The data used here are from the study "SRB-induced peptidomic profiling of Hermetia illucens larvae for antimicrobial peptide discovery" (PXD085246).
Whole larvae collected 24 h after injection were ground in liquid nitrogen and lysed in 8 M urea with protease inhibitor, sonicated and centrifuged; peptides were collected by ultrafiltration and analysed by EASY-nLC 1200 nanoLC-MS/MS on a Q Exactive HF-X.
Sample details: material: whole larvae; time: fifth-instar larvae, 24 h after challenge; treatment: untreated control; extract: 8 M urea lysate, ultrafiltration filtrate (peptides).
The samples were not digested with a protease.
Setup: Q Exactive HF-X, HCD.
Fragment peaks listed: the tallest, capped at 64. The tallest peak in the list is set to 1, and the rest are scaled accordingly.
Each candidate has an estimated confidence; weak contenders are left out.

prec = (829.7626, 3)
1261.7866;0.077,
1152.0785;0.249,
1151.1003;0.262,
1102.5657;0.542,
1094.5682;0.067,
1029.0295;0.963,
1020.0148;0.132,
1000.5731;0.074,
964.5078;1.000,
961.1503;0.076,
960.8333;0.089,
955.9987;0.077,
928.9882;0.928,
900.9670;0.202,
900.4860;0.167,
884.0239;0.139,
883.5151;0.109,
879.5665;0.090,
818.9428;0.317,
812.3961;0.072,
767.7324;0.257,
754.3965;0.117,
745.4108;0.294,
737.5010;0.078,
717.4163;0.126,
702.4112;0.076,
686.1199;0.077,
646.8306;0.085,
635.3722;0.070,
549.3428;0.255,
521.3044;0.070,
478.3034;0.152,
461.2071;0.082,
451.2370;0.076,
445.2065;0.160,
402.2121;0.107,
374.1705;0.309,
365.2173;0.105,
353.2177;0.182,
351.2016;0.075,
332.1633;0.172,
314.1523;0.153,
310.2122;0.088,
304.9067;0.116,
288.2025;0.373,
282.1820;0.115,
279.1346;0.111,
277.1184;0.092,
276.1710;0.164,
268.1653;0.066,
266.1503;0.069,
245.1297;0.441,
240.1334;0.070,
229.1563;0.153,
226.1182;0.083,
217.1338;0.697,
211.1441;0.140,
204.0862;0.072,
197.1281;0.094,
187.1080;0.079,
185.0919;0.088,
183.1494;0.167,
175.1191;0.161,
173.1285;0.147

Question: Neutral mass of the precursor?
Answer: With 1.00728 as the proton mass, (m/z − 1.00728) × 3 = 2486.266 Da.

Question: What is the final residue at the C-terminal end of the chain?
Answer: Arginine (R)

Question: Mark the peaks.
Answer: y1 (175.12); y2 (288.20); y9++ (549.34); y11++ (635.37); y13++ (745.41); y14++ (818.94); y15++ (900.49); y16++ (928.99); y17++ (964.51); y18++ (1029.03); y19++ (1102.57); y20++ (1151.10); y20+++ (767.73); b2 (187.11); y17-NH3++ (956.00); y18-H2O++ (1020.01); b3-H2O (266.15); SP internal (185.09); PV internal (197.13); PF-CO internal (217.13); PF internal (245.13); FE internal (277.12); SPF-H2O internal (314.15); SPF internal (332.16); PFE internal (374.17); PFEA internal (445.21); SPFE internal (461.21)

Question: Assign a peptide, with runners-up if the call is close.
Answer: VSPFEAGYFGYGDRPVSLKEIR
Match confidence: 99%